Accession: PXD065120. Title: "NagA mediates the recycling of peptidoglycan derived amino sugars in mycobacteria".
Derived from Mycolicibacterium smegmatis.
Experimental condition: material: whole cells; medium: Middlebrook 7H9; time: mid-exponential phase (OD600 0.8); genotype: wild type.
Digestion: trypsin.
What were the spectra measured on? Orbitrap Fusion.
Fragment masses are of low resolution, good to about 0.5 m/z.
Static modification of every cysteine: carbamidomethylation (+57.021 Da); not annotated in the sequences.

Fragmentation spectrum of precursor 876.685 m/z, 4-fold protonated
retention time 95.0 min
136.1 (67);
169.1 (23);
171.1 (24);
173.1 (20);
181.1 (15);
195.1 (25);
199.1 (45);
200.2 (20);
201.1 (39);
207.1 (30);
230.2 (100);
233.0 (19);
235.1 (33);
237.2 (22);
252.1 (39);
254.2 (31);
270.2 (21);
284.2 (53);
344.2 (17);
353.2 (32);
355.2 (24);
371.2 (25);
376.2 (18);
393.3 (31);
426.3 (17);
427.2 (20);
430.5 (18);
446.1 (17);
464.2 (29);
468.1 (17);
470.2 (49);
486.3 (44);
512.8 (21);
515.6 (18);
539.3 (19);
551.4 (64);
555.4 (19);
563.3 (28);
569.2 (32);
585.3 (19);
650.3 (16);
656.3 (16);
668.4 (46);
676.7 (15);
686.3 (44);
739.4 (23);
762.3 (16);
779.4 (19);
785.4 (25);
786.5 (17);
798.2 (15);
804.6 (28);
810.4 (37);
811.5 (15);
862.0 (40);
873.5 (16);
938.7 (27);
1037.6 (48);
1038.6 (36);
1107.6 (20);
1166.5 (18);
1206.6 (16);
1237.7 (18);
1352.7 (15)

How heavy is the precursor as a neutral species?
3502.711 Da = 4 × (m/z − 1.00728).

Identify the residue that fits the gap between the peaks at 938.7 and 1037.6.
With a residue mass of 99.1, valine (V) matches the gap of 98.9.

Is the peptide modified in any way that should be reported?
The answer is no.

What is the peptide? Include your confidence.
TQYAVTDPATAEVVATYPTATDAEVQAAIEAAHK
Probability: 0.99

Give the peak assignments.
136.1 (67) imm Y;
169.1 (23) ?;
171.1 (24) ?;
173.1 (20) ?;
181.1 (15) ?;
195.1 (25) ?;
199.1 (45) ?;
200.2 (20) ?;
201.1 (39) ?;
207.1 (30) ?;
230.2 (100) b2;
233.0 (19) ?;
235.1 (33) ?;
237.2 (22) ?;
252.1 (39) ?;
254.2 (31) ?;
270.2 (21) ?;
284.2 (53) y2;
344.2 (17) ?;
353.2 (32) ?;
355.2 (24) y3;
371.2 (25) ?;
376.2 (18) b3-NH3;
393.3 (31) b3;
426.3 (17) y4;
427.2 (20) ?;
430.5 (18) ?;
446.1 (17) ?;
464.2 (29) b4;
468.1 (17) ?;
470.2 (49) ?;
486.3 (44) ?;
512.8 (21) ?;
515.6 (18) ?;
539.3 (19) ?;
551.4 (64) ?;
555.4 (19) y5;
563.3 (28) b5;
569.2 (32) ?;
585.3 (19) ?;
650.3 (16) y6-H2O;
656.3 (16) ?;
668.4 (46) y6;
676.7 (15) ?;
686.3 (44) ?;
739.4 (23) y7;
762.3 (16) b7-NH3;
779.4 (19) b7;
785.4 (25) ?;
786.5 (17) ?;
798.2 (15) ?;
804.6 (28) ?;
810.4 (37) y8;
811.5 (15) y8 isotope;
862.0 (40) y17^2;
873.5 (16) ?;
938.7 (27) y9;
1037.6 (48) y10;
1038.6 (36) y10 isotope;
1107.6 (20) ?;
1166.5 (18) y11;
1206.6 (16) ?;
1237.7 (18) y12;
1352.7 (15) y13